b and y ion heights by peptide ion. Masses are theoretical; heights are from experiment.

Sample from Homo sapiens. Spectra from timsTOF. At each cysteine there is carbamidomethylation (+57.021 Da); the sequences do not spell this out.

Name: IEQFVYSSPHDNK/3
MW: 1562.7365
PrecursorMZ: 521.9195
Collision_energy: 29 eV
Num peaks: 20
243.134 263 b2+
257.124 173 y4++
261.156 362 y2+
371.193 160 b3+
376.183 592 y3+
392.683 423 y7++
474.215 349 y8++
513.242 183 y4+
518.261 291 b4+
523.749 563 y9++
610.294 999 y5+
617.329 253 b5+
652.301 343 b11++
661.312 202 y11++
697.326 320 y6+
725.833 256 y12++
784.358 612 y7+
947.422 560 y8+
1046.490 365 y9+
1193.559 99 y10+

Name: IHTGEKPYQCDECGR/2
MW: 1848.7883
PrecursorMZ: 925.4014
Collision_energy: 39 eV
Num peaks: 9
352.198 712 b3+
392.171 634 y3+
521.214 999 y4+
538.262 903 b5+
636.241 504 y5+
666.357 817 b6+
763.410 921 b7+
796.271 582 y6+
926.473 417 b8+

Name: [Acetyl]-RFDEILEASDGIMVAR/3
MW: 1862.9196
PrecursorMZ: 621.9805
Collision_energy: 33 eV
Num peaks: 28
246.156 146 y2+
345.224 515 y3+
346.187 125 b2+
352.174 140 b5++
408.716 267 b6++
461.214 81 b3+
473.237 319 b7++
476.265 256 y4+
508.756 58 b8++
552.272 39 b9++
589.349 343 y5+
590.257 445 b4+
638.296 188 b11++
646.370 650 y6+
702.364 281 y13++
703.341 999 b5+
761.397 522 y7+
816.425 779 b6+
848.429 131 y8+
919.467 285 y9+
945.468 565 b7+
1016.505 139 b8+
1048.509 199 y10+
1103.537 111 b9+
1161.593 76 y11+
1218.564 64 b10+
1275.585 52 b11+
1388.669 71 b12+